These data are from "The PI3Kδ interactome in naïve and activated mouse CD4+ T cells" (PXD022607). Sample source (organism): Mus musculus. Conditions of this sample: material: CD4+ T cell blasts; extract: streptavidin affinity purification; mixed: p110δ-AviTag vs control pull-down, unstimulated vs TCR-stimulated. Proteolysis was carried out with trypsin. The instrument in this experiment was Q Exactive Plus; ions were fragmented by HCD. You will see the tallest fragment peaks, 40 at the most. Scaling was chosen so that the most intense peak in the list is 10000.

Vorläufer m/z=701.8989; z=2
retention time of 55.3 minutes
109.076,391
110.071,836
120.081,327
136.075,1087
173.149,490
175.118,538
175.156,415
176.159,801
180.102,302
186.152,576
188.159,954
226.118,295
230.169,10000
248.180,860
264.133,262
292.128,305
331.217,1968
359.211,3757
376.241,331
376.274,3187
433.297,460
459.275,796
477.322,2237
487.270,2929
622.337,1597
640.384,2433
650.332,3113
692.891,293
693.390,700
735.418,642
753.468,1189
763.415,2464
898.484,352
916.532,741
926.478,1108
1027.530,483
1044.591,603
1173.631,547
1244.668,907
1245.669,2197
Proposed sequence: [TMT6plex]-EQYLYTK[TMT6plex] (prob. 99%)
Modifications: a TMT 6/10/11-plex tag on the N-terminus and a TMT 6/10/11-plex tag on K7
Calculated monoisotopic mass: 1401.7910 Da
Precursor mass error: -5.5 ppm
Intensity explained: 79%
Backbone bonds with an ion: 6 of 6
Neutral mass: 1401.783 Da
Fragment ions: 136.075 (immonium Y); 230.169 (whole tag); 264.133 (int QY-28); 292.128 (int QY); 331.217 (a1); 359.211 (b1); 376.274 (y1); 459.275 (a2); 477.322 (y2); 487.270 (b2); 622.337 (a3); 640.384 (y3); 650.332 (b3); 692.891 (p-18(2+)); 693.390 (p-17(2+)); 735.418 (a4); 753.468 (y4); 763.415 (b4); 898.484 (a5); 916.532 (y5); 926.478 (b5); 1027.530 (b6); 1044.591 (y6)